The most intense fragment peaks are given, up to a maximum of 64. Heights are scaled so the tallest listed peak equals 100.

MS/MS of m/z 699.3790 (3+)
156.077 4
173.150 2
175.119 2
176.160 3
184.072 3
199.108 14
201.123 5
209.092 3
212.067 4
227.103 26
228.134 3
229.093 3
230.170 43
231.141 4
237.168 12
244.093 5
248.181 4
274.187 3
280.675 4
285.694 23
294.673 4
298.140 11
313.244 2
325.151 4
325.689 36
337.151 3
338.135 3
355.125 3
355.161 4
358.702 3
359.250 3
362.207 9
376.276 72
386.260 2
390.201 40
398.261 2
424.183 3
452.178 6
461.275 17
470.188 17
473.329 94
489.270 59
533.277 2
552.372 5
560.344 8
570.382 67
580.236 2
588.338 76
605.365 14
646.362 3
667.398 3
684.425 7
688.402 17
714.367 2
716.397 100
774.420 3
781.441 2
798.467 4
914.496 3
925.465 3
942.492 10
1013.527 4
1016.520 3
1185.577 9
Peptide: [TMT6plex]-C[Carbamidomethyl]VVQPEAGDLNNPPK[TMT6plex] (confidence 0.99)
Molecular formula: C85[13C]8H152N22[15N]2O28S; Monoisotopic mass: 2095.1138 Da; Error: +0.7 ppm; Intensity explained: 85%; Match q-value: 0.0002; Source protein: Inositol 1,4,5-trisphosphate-gated calcium channel ITPR1 (Itpr1, P29994); Location: 37-51; Organism: Rattus norvegicus; Stretches of unproven order: P5-E6, G8-D9
Assigned peaks:
716.397 → b4
473.329 → y2
588.338 → b3
376.276 → y1
570.382 → y3
489.270 → b2
230.170 → cleaved tag
390.201 → b1
227.103 → int PE
285.694 → y3++
688.402 → a4
461.275 → a2
470.188 → int PEAGD
199.108 → int PE-CO
237.168 → y2++
298.140 → int PEA
942.492 → b6
1185.577 → b9
362.207 → a1
560.344 → a3
684.425 → y4
244.093 → int AGD
552.372 → y3-H2O
1013.527 → b7
798.467 → y5
355.161 → int QPE
229.093 → int NN
228.134 → int VQ
914.496 → a6
209.092 → int PE-H2O
337.151 → int QPE-H2O
925.465 → b6-NH3
359.250 → y1-NH3
667.398 → y4-NH3
781.441 → y5-NH3

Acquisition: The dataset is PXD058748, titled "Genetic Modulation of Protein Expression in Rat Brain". The specimen is from Rattus norvegicus. Proteolytic enzyme: trypsin. The spectra come from Orbitrap Fusion, and fragmentation was by HCD.